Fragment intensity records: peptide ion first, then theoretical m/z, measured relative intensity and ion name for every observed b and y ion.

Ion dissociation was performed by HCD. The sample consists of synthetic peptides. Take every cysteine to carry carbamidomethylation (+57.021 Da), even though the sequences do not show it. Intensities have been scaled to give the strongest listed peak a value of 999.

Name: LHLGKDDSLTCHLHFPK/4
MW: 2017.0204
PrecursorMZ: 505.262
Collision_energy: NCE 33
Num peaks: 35
147.113 303 y1
244.166 671 y2
251.150 999 b2
264.650 33 y4++
321.192 37 y5++
332.692 45 b6++
364.234 168 b3
389.722 53 y6++
390.206 89 b7++
391.234 274 y3
421.256 53 b4
433.722 60 b8++
459.891 45 b12+++
469.737 98 y7++
520.261 200 y8++
528.293 256 y4
533.265 72 y13+++
543.272 127 b14+++
552.272 195 y14+++
576.803 93 y9++
589.966 397 y15+++
620.319 269 y10++
635.653 192 y16+++
641.377 118 y5
664.378 52 b6
677.832 89 y11++
689.333 182 b12++
735.346 191 y12++
745.875 52 b13++
778.436 82 y6
779.405 82 b7
814.404 86 b14++
827.904 91 y14++
1039.514 42 y8
1240.599 30 b11

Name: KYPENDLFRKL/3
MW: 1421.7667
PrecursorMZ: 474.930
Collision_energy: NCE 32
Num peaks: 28
132.102 29 y1
259.634 3 b4++
260.197 37 y2
282.187 39 y4++
292.166 91 b2
316.656 3 b5++
338.729 104 y5++
374.169 8 b6++
389.218 15 b3
396.242 22 y6++
416.298 91 y3
453.264 62 y7++
517.785 78 y8++
518.261 68 b4
563.366 547 y4
566.311 999 y9++
582.296 19 b9++
632.304 18 b5
646.343 13 b10++
647.843 196 y10++
676.450 211 y5
747.331 122 b6
791.477 120 y6
860.415 4 b7
905.520 245 y7
1034.563 167 y8
1131.616 22 y9
1163.584 4 b9

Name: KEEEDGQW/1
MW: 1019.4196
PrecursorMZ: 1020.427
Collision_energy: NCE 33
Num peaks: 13
205.097 58 y1
258.145 161 b2
333.156 73 y2
387.187 261 b3
390.177 31 y3
505.204 40 y4
516.230 386 b4
631.257 999 b5
634.247 70 y5
688.278 239 b6
763.289 88 y6
816.337 717 b7
892.332 17 y7

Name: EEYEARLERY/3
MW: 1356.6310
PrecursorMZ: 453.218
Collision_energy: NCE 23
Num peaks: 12
182.081 3 y1
259.092 21 b2
290.658 1 y4++
338.182 7 y2
368.709 90 y5++
404.227 570 y6++
422.156 2 b3
467.225 14 y3
468.749 692 y7++
550.280 999 y8++
580.309 20 y4
614.801 61 y9++

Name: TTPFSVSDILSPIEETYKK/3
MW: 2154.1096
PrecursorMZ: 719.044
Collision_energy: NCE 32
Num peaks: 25
147.113 133 y1
203.103 453 b2
275.208 82 y2
399.206 28 y6++
438.271 81 y3
504.274 773 y8++
539.319 132 y4
547.790 439 y9++
604.332 64 y10++
668.361 135 y5
718.388 123 y12++
761.904 98 y13++
797.404 290 y6
811.438 56 y14++
854.954 189 y15++
910.488 151 y7
928.488 160 y16++
948.467 39 b9
977.014 300 y17++
1007.541 999 y8
1094.573 707 y9
1207.657 304 y10
1320.741 62 y11
1435.768 63 y12
1522.800 131 y13

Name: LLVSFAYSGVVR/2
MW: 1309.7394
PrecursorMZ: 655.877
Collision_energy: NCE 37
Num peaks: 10
175.119 219 y1
227.175 776 b2
430.277 79 y4
517.309 180 y5
680.373 343 y6
751.410 511 y7
898.478 366 y8
985.510 999 y9
1084.579 608 y10
1197.663 53 y11

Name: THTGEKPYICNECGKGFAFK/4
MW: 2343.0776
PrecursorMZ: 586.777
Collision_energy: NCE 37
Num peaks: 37
147.113 321 y1
239.114 999 b2
294.181 231 y2
340.162 127 b3
365.218 103 y3
376.190 15 b7++
377.716 13 y7++
397.183 30 b4
457.722 65 b8++
457.731 65 y8++
512.287 44 y4
514.264 29 b9++
522.253 21 y9++
526.226 94 b5
564.262 43 y14+++
569.308 216 y5
579.274 32 y10++
594.279 20 b10++
651.301 30 b11++
654.321 47 b6
659.289 119 y11++
697.403 31 y6
702.664 12 y18+++
715.822 65 b12++
715.831 65 y12++
754.425 107 y7
797.363 46 y13++
824.348 13 b14++
845.889 72 y14++
914.437 108 b8
914.455 108 y8
1027.521 12 b9
1043.498 32 y9
1157.541 48 y10
1317.571 63 y11
1430.637 15 b12
1430.656 15 y12

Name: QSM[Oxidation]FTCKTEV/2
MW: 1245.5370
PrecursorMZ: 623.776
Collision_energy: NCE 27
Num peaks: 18
118.086 370 y1
216.098 404 b2
247.129 138 y2
348.177 224 y3
363.133 213 b3
442.713 96 y7++
476.271 309 y4
500.715 112 b8++
510.202 92 b4
516.230 115 y8++
559.746 110 y9++
565.236 884 b9++
636.302 775 y5
737.350 999 y6
884.418 689 y7
1000.423 161 b8
1031.454 566 y8
1118.486 207 y9

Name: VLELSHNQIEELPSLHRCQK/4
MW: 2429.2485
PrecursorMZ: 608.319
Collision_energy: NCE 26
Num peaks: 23
147.113 80 y1
213.160 247 b2
342.202 40 b3
461.243 61 b8++
513.269 118 y8++
569.811 67 y9++
630.320 56 y15+++
634.332 77 y10++
659.330 132 y16+++
697.025 183 y17+++
698.854 170 y11++
719.369 66 b18+++
728.362 113 y5
740.039 999 y18+++
755.396 67 y12++
777.734 362 y19+++
841.446 28 y6
876.446 41 y14++
920.484 28 b16++
921.479 59 b8
988.492 64 y16++
1025.531 59 y8
1034.563 28 b9

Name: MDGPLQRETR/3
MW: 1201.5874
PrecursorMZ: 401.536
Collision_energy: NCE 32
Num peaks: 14
175.119 110 y1
247.075 35 b2
276.167 221 y2
281.159 6 y4++
304.096 4 b3
345.188 21 y5++
401.730 34 y6++
405.209 27 y3
450.257 75 y7++
478.767 999 y8++
536.281 365 y9++
561.310 6 y4
689.369 6 y5
802.453 5 y6

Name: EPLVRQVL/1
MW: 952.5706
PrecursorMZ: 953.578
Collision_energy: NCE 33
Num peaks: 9
132.102 19 y1
340.187 50 b3
439.255 25 b4
515.330 53 y4
595.356 105 b5
614.398 36 y5
723.415 47 b6
822.483 112 b7
824.535 999 y7

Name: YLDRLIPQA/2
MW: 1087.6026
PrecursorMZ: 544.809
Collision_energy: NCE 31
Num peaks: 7
218.114 56 y2
315.166 544 y3
436.255 51 b7++
548.283 93 b4
661.367 220 b5
774.451 999 b6
812.462 121 y7

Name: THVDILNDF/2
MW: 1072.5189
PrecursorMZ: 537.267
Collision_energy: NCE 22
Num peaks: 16
166.086 705 y1
239.114 76 b2
281.113 714 y2
338.182 76 b3
340.192 89 b6++
395.156 249 y3
397.214 97 b7++
453.209 155 b4
454.727 302 b8++
508.240 87 y4
566.293 880 b5
621.324 11 y5
679.377 999 b6
793.420 620 b7
835.420 8 y7
908.447 918 b8